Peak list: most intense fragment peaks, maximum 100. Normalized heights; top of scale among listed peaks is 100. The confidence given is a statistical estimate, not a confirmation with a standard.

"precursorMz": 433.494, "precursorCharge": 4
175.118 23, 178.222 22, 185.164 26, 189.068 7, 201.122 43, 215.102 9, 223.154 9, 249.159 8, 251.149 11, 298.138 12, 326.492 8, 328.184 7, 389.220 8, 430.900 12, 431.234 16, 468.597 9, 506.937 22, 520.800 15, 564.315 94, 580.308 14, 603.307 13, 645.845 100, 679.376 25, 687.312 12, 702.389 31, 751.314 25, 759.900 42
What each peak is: 175.12 is y1; 520.80 is y8^2; 564.32 is y9^2; 645.85 is y10^2; 430.90 is y10^3; 702.39 is y11^2; 468.60 is y11^3; 759.90 is y12^2; 506.94 is y12^3; 328.18 is b3; 185.16 is a2; 215.10 is int VD; 431.23 is y10^3 M+1
Candidate peptides: {"LVDLYSKRPQVQER": "90%"}
Explained intensity: 65%
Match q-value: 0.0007
Protein match: GTP cyclohydrolase 1 (folE, I7FU46)
Organism: Mycolicibacterium smegmatis
Residues the ladder does not order: L1-V2, K7-E13

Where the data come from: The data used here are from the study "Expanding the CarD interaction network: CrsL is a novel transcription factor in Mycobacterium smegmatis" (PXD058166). The sample is from Mycolicibacterium smegmatis. The sample: material: cells; genotype: CarD-FLAG; treatment: anhydrotetracycline induction; dose: 1 ng/mL anhydrotetracycline; time: stationary phase (24 h); medium: Middlebrook 7H9 with 0.2% glycerol and 0.05% Tween 80; extract: anti-FLAG immunoprecipitation eluate. Proteins were cut into peptides with trypsin. Instrument used: Orbitrap Fusion Lumos. Fragmentation used: HCD.